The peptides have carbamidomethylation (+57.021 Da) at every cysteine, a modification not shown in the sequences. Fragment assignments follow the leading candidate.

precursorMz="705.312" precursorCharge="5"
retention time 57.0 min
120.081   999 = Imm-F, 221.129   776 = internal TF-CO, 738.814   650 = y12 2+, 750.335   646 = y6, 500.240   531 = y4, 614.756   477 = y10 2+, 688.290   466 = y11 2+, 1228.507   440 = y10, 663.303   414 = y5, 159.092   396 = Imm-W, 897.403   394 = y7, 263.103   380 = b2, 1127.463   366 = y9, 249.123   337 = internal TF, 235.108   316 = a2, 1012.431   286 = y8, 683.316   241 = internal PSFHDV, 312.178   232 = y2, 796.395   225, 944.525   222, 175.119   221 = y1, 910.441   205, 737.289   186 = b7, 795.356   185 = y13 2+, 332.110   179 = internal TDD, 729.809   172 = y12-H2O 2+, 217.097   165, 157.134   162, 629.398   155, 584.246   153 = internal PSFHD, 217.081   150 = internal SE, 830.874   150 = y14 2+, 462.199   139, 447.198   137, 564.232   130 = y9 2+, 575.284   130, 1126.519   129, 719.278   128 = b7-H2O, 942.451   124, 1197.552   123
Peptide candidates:
#1 FDSGSGWPSFHDVINSEAITFTDDFSYGMHR - 99%
Calculated monoisotopic mass: 3521.5259 Da
Matched intensity: 84%
Backbone bonds with an ion: 15 of 30
Protein: Methionine-R-sulfoxide reductase B3 (MSRB3, Q8IXL7)
Position in protein: 100-130
Neutral mass: 3521.524 Da

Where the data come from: organism=Homo sapiens. Enzymatic digestion was performed using trypsin. The method of fragmentation was HCD.